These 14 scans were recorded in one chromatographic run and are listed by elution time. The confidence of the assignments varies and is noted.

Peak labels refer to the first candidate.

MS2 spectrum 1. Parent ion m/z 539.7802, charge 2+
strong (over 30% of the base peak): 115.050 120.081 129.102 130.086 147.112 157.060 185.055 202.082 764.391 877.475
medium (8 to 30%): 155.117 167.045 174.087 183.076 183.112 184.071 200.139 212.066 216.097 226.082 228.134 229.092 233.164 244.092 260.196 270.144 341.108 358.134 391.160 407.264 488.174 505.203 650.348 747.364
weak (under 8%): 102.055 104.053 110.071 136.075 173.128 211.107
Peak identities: y1 +K 147.112, y2 +I 260.196, y3 +F 407.264, y5 +NE 650.348, y6 +N 764.391, y7 +I 877.475, b2 +SN 202.082, y1-H2O 129.102, y1-NH3 130.086, y6-NH3 747.364, b2-H2O 184.071, b2-NH3 185.055, a2 174.087, int(NI-CO) 200.139, int(NE-CO) 216.097, int(NE-H2O) 226.082, int(NI) 228.134, int(NN) 229.092, int(NE) 244.092, int(NNE) 358.134, int(NEF) 391.160, int(NNEF) 505.203, imm(E) 102.055, imm(F) 120.081
Possible identities: {"SNINNEFIK": "near certain"}

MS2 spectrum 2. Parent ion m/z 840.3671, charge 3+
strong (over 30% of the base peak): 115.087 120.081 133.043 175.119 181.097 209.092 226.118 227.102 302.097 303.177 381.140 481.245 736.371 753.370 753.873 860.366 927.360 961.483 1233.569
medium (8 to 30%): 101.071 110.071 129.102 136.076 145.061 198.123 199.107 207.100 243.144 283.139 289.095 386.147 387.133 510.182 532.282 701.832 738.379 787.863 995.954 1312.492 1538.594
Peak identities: y1 +R 175.119, y2 +Q 303.177, y5 +GAT 532.282, y7 +GF 736.371, y9 +PQ 961.483, y9^2 481.245, b2 +EP 227.102, b2-H2O 209.092, b4-H2O 381.140, b5-H2O 510.182, b8-H2O 927.360, b11-H2O 1312.492, b13-H2O 1538.594, a2 199.107, int(PQ-CO) 198.123, int(PQ) 226.118, int(PQG) 283.139, int(QC(+57.02)) 289.095, int(N(+0.98)GE) 302.097, int(PQC(+57.02)) 386.147, int(C(+57.02)PE) 387.133, imm(Q) 101.071, imm(F) 120.081, imm(C(cam)) 133.043
Possible identities: {"EPN(+0.98)GEC(+57.02)TRPQC(+57.02)PEPQGFGATQR isolated at M+2": "very likely"}

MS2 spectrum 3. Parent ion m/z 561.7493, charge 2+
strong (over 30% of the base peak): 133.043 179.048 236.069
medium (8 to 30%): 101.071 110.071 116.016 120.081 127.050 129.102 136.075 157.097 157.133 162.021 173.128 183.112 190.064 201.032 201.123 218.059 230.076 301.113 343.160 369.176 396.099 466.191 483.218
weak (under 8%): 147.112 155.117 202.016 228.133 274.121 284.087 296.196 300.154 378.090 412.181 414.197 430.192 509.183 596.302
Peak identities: y1 +C(+57.02) 179.048, y2 +G 236.069, y3 +C(+57.02) 396.099, y4 +L 509.183, b2 +IS 201.123, y2-H2O 218.059, y3-H2O 378.090, b2-H2O 183.112, b3-H2O 296.196, b6-H2O 596.302, a2 173.128, int(LN) 228.133, int(ND) 230.076, int(LC(+57.02)) 274.121, int(DAL) 300.154, int(NDA) 301.113, int(LND) 343.160, int(LNDA) 414.197, int(SLND) 430.192, imm(C(cam)) 133.043
Possible identities: {"ISLNDALC(+57.02)GC(+57.02)": "near certain"}

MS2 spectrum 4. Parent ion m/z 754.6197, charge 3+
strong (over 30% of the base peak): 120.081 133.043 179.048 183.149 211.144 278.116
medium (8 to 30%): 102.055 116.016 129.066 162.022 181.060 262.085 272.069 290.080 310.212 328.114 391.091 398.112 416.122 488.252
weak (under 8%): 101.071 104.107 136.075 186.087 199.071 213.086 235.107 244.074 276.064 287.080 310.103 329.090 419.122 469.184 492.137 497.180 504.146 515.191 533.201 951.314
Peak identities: y1 +C(+57.02) 179.048, y2 +V 278.116, y4 +PI 488.252, b2 +EC(+57.02) 290.080, b5 +GSV 533.201, b8 +C(+57.02)EE 951.314, b2-H2O 272.069, b3-H2O 329.090, b4-H2O 416.122, b5-H2O 515.191, a1 102.055, a2 262.085, int(PI-CO) 183.149, int(GQ) 186.087, int(PI) 211.144, int(C(+57.02)D) 276.064, int(PIV) 310.212, int(C(+57.02)DD) 391.091, int(C(+57.02)EE) 419.122, int(TC(+57.02)DD) 492.137, imm(Q) 101.071, imm(F) 120.081, imm(C(cam)) 133.043
Possible identities: {"EC(+57.02)GSVC(+57.02)EETC(+57.02)DDFGQPIVC(+57.02)": "very likely"}

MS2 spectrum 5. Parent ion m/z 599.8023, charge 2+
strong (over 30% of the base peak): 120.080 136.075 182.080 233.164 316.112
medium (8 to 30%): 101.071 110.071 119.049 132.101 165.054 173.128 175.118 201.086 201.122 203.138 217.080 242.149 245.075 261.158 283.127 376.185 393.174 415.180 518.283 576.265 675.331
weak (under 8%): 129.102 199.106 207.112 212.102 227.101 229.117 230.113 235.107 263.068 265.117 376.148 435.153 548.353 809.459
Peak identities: y1 +Y 182.080, y2 +T 283.127, b2 +FL 261.158, b3 +D 376.185, b5 +EA 576.265, b6 +V 675.331, y2-H2O 265.117, y3-H2O 393.174, a2 233.164, int(EA) 201.086, int(LD-CO) 201.122, int(QT-H2O) 212.102, int(DE-CO) 217.080, int(LD) 229.117, int(QT) 230.113, int(IQ) 242.149, int(DE) 245.075, int(DEA) 316.112, int(DEAV) 415.180, imm(Q) 101.071, imm(F) 120.080, imm(Y) 136.075
Possible identities: {"FLDEAVIQTY": "near certain"}

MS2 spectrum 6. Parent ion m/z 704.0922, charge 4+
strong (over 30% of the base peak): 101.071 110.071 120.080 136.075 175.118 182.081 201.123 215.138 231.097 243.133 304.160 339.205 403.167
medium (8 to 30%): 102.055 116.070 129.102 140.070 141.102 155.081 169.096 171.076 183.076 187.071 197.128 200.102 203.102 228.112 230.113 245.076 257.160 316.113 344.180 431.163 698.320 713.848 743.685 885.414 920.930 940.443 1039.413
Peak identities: y1 +R 175.118, y2 +E 304.160, y6 698.320, y8 +EL 940.443, y12^2 713.848, y15^2 +DLD 885.414, y16^2 +A 920.930, b2 +LE 243.133, b3 +T 344.180, a2 215.138, int(DEA) 316.113, imm(Q) 101.071, imm(E) 102.055, imm(H) 110.071
Possible identities: {"LETELSTAQADLDEATK(+57.02)ELHAADER": "long shot", "LETELSTAQADLDE(+57.02)ATKELHAADER": "long shot"}
The site of the modification is ambiguous.

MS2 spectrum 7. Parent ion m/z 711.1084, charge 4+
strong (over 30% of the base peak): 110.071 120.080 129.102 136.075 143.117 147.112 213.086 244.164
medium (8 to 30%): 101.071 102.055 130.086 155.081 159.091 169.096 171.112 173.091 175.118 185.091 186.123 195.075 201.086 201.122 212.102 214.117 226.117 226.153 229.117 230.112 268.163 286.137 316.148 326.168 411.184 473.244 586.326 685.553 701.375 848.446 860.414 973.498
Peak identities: y1 +K 147.112, y2 +P 244.164, y6 701.375, y7 +F 848.446, b2 +EA 201.086, y1-H2O 129.102, y1-NH3 130.086, y2-H2O 226.153, b4-H2O 411.184, a1 102.055, a2 173.091, int(PDI) 326.168, imm(Q) 101.071, imm(H) 110.071, imm(F) 120.080
Possible identities: {"EAIDAPTLHNQFTPDITQFEQTVPK isolated at M+1": "toss-up"}

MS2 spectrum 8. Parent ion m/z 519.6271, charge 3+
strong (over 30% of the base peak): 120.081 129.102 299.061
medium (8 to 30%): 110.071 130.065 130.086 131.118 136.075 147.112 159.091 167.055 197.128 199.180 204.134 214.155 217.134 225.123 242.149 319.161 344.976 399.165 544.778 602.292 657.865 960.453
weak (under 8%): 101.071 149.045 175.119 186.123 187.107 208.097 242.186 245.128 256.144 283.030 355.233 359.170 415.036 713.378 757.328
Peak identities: y1 +K 147.112, y2 +G 204.134, y3 +D 319.161, y5 +PW 602.292, y8 +PFN 960.453, y9^2 +K 544.778, y11^2 +LL 657.865, b2 +LQ 242.149, b3 +L 355.233, y1-H2O 129.102, y1-NH3 130.086, y2-H2O 186.123, y2-NH3 187.107, y12-NH3^2 713.378, b2-NH3 225.123, a2 214.155, int(PF-CO) 217.134, int(LK) 242.186, int(PF) 245.128, int(PFN) 359.170, int(PWD) 399.165, int(PFNPWD) 757.328, imm(Q) 101.071, imm(F) 120.081, imm(W) 159.091
Possible identities: {"LQLLKPFNPWDGK isolated at M+1": "near certain"}

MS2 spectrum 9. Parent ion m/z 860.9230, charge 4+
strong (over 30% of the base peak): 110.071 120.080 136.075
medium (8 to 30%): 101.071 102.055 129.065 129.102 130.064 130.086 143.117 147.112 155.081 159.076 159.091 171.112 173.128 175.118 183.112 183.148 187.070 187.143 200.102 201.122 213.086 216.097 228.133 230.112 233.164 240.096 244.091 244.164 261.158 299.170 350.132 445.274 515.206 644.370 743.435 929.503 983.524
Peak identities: y1 +K 147.112, y4 +AQV 445.274, y6 +AQ 644.370, y7 +V 743.435, y9 +GE 929.503, b2 +IF 261.158, y1-H2O 129.102, y1-NH3 130.086, a2 233.164, int(GGI) 228.133, int(VAQ) 299.170, int(AYD) 350.132, imm(Q) 101.071, imm(E) 102.055, imm(F) 120.080, imm(Y) 136.075
Possible identities: {"IFVGGIAYDVTNEDLSQYFSQYGEVAQAQVK isolated at M+1": "toss-up"}

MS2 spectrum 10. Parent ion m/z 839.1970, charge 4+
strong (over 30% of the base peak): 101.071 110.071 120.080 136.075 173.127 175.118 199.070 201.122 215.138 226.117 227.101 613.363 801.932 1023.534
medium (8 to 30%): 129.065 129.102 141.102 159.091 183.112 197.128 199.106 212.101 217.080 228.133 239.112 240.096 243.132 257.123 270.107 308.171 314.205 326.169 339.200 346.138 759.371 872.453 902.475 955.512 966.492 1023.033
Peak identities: y1 +R 175.118, y5 613.363, y8 +LND 955.512, y17^2 966.492, y18^2 +I 1023.033, b2 +SL 201.122, b3 +I 314.205, b2-H2O 183.112, a2 173.127, int(LGH) 308.171, int(PEV) 326.169, int(PQI) 339.200, imm(Q) 101.071, imm(H) 110.071, y18^2 iso1 1023.534
Possible identities: {"SLIADNPQIQQVIESNPELGHLLNDPEVIR isolated at M+2": "toss-up"}

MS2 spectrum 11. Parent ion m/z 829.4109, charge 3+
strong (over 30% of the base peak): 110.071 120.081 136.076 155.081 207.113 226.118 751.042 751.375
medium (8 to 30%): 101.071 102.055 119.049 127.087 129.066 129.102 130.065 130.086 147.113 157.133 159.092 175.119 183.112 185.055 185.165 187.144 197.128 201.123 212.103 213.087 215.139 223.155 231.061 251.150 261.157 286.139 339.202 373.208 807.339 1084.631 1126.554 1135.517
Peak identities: y1 +R 175.119, b2 +PG 155.081, b3 +A 226.118, b4 +I 339.202, a2 127.087, imm(Q) 101.071, imm(H) 110.071, imm(W) 159.092
Possible identities: {"PGAISWHSRMPPC(+57.02)PPQQNRNR": "toss-up"}

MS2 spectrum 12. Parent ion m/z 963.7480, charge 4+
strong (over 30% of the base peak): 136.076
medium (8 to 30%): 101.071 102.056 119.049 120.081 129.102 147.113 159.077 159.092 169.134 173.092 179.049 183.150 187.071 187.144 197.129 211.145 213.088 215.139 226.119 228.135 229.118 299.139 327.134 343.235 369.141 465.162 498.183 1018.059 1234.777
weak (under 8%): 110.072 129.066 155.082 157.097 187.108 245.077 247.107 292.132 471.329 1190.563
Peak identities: y1 +K 147.113, y3 +PV 343.235, y4 +K 471.329, y11 1234.777, b2 +YY 327.134, y1-H2O 129.102, a2 299.139, int(YGED) 465.162, imm(Q) 101.071, imm(E) 102.056, imm(Y) 136.076
Possible identities: {"YYATAVEIYGEDVETIVQEEDAQPLTEPIIKPVK isolated at M+1": "toss-up"}

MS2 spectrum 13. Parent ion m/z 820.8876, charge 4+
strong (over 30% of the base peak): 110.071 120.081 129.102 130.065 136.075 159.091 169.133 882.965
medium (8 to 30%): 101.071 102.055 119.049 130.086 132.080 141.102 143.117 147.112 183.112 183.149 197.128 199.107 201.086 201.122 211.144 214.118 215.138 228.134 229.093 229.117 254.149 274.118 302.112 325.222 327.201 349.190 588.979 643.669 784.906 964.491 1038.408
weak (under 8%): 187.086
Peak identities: y1 +K 147.112, y3 +AM 349.190, y14^2 784.906, y16^2 +PV 882.965, y16^3 588.979, y17^2 +Y 964.491, b2 +NN 229.093, b9 1038.408, y1-H2O 129.102, y1-NH3 130.086, int(PV-CO) 169.133, int(PV) 197.128, int(AE) 201.086, int(DL-CO) 201.122, int(GVA) 228.134, int(DL) 229.117, int(PVG) 254.149, int(DW-CO) 274.118, int(DW) 302.112, int(VGVA) 327.201, imm(E) 102.055, imm(H) 110.071, imm(F) 120.081, imm(Y) 136.075, imm(W) 159.091
Possible identities: {"NNFDGFDLDWEYPVGVAEEH(+57.02)AKLVEAMK": "long shot", "NNFDGFDLDWEYPVGVAEEHAK(+57.02)LVEAMK": "long shot"}
The site of the modification is ambiguous.

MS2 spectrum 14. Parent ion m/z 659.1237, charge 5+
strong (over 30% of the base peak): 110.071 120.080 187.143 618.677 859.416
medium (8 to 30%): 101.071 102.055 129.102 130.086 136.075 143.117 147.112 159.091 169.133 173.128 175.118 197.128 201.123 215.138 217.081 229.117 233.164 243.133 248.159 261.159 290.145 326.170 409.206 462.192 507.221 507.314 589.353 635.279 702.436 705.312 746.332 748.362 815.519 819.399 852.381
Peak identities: y1 +R 175.118, y2 +D 290.145, y4 +GD 462.192, y7 +GSV 705.312, y8 +F 852.381, y15^2 819.399, b2 +TI 215.138, b2-H2O 197.128, a2 187.143, int(VE-CO) 201.123, int(VE) 229.117, int(IF-CO) 233.164, int(IF) 261.159, imm(E) 102.055, imm(H) 110.071, imm(F) 120.080, imm(W) 159.091
Possible identities: {"TIFN(+0.98)GHNAVVEDVAWHVLHEAVFGSVGDDR": "toss-up", "TIFNGHN(+0.98)AVVEDVAWHVLHEAVFGSVGDDR": "long shot", "TIFNGHNAVVEDVAWHVLHEAVFGSVGDDR isolated at M+1": "long shot"}
The 1 Da shift has two readings: isotope or deamidation.

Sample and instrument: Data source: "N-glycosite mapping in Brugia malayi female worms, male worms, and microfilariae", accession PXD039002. Taxonomy: Brugia malayi. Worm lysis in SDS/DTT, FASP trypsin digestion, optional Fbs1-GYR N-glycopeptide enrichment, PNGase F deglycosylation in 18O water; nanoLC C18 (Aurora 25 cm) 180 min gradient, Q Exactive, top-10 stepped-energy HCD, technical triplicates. Experimental condition: material: microfilariae; time: microfilariae; treatment: PNGase F deglycosylation in 18O water; extract: total tryptic peptides (no enrichment). Cleavage enzyme: trypsin. Setup: Q Exactive, HCD.